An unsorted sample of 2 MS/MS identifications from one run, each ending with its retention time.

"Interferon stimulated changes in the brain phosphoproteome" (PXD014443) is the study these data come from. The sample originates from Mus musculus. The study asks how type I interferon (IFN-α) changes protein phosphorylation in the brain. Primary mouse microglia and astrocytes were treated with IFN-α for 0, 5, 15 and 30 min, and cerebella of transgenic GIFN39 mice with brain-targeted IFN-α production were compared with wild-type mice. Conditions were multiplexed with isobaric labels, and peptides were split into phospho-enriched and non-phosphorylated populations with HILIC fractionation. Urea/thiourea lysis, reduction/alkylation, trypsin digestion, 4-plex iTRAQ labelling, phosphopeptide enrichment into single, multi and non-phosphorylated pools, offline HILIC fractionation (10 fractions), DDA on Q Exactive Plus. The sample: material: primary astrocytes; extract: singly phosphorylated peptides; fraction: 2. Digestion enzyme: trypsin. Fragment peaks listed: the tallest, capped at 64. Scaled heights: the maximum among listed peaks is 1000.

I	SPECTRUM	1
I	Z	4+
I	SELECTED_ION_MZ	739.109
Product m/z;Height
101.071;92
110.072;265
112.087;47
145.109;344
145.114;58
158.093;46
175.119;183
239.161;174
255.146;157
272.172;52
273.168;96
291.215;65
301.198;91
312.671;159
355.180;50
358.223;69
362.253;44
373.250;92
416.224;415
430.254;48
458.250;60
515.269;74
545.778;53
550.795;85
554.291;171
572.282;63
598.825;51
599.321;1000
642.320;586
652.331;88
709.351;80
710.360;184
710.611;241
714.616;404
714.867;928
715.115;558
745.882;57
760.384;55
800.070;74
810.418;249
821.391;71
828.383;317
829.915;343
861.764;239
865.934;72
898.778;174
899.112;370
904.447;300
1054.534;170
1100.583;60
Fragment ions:
- y1 +R, 175.119
- y2 +P, 272.172
- y4 +SG, 416.224
- y6 +PE, 642.320
- y8 +GE, 828.383
- y9 +K[iTRAQ4plex], 1100.583
- y9++, 550.795
- y10++ +P, 599.321
- b1 +[iTRAQ4plex]-Q, 273.168
- b3 +GQ, 458.250
- b4 +G, 515.269
- b5 +H, 652.331
- b6 +G, 709.351
- b6++, 355.180
- b9++ +LER, 554.291
- y1-NH3, 158.093
- y2-NH3, 255.146
- y15-H3PO4++, 810.418
- b9-NH3++, 545.778
- b15-H3PO4++, 829.915
- a3, 430.254
- precursor-H3PO4++++, 714.616
- immonium Q, 101.071
- immonium H, 110.072
- immonium R-NH3, 112.087
- intact tag, 145.109
- precursor-H3PO4++++ isotope, 714.867
- precursor-H3PO4++++ 2nd isotope, 715.115
Match: [iTRAQ4plex]-QGQGHGLEREPGQAS[Phospho]PK[iTRAQ4plex]GEPESGPR 99%
RT: 47.8 min

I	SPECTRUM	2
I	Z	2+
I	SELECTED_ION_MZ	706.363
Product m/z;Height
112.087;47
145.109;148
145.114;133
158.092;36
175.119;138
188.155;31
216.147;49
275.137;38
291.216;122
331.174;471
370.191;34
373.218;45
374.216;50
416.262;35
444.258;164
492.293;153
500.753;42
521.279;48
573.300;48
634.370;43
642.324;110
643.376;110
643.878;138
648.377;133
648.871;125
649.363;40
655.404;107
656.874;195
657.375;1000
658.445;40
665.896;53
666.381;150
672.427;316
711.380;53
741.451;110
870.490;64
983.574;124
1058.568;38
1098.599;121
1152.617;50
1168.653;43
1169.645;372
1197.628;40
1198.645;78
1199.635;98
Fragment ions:
- y1 +K[iTRAQ4plex], 291.216
- y4 +PQR, 672.427
- b1 +[iTRAQ4plex]-A, 216.147
- b2 +D, 331.174
- b3 +L, 444.258
- b4 +E, 573.300
- y4-NH3, 655.404
- y5-H3PO4, 741.451
- y6-H3PO4, 870.490
- y7-H3PO4, 983.574
- y7-H3PO4++, 492.293
- y8-H3PO4, 1098.599
- b5-H3PO4, 642.324
- a3, 416.262
- precursor-H3PO4++, 657.375
- immonium R-NH3, 112.087
- intact tag, 145.109
Match: [iTRAQ4plex]-ADLES[Phospho]PQRK[iTRAQ4plex] 99%
RT: 48.4 min